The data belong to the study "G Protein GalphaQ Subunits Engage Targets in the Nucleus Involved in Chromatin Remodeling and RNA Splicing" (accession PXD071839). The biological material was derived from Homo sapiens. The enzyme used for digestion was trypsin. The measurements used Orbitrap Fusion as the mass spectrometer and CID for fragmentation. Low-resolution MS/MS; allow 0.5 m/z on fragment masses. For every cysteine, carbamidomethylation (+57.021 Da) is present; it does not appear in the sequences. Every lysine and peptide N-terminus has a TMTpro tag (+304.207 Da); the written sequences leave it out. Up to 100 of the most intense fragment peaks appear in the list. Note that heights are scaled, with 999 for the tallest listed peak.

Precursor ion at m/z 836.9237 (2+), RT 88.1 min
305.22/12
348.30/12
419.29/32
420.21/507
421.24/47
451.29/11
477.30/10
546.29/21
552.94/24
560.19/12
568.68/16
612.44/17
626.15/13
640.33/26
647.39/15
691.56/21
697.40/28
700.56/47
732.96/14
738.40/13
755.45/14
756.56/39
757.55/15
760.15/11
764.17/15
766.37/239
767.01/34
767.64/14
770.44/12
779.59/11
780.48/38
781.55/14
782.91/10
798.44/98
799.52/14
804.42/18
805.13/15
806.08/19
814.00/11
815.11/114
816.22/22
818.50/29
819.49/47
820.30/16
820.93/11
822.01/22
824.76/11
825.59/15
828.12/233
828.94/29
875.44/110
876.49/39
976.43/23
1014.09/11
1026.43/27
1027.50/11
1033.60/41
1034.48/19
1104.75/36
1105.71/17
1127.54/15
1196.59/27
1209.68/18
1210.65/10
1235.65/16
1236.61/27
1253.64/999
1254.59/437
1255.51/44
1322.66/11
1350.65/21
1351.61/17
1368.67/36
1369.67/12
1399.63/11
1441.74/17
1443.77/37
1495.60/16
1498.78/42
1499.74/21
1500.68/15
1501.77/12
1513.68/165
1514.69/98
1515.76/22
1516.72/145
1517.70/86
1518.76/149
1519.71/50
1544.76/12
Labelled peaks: 546.29: y5; 875.44: y8; 976.43: y9; 1033.60: y10; 1253.64: y12; 420.21: b1; 640.33: b3; 697.40: b4; 798.44: b5; 1026.43: b7; 1498.78: b12; 1236.61: y12-NH3; 780.48: b5-H2O; 828.12: precursor-H2O^2; 421.24: b1 isotope; 781.55: b5-H2O isotope; 799.52: b5 isotope; 876.49: y8 isotope; 1027.50: b7 isotope; 1034.48: y10 isotope; 1254.59: y12 isotope; 1499.74: b12 isotope
Leading candidate: N[Deamidated]GYGTPMTSNAVR (high, 99%)
Modifications: deamidation on N1
Elemental formula: C64[13C]7H114N18[15N]2O24S
Calculated monoisotopic mass: 1671.8211 Da
Backbone bonds with an ion: 7 of 12
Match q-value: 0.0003
From protein: Junctional adhesion molecule A (F11R, Q9Y624)
Species: Homo sapiens
Residues the ladder does not order: G2-Y3, P6-M7, S9-V12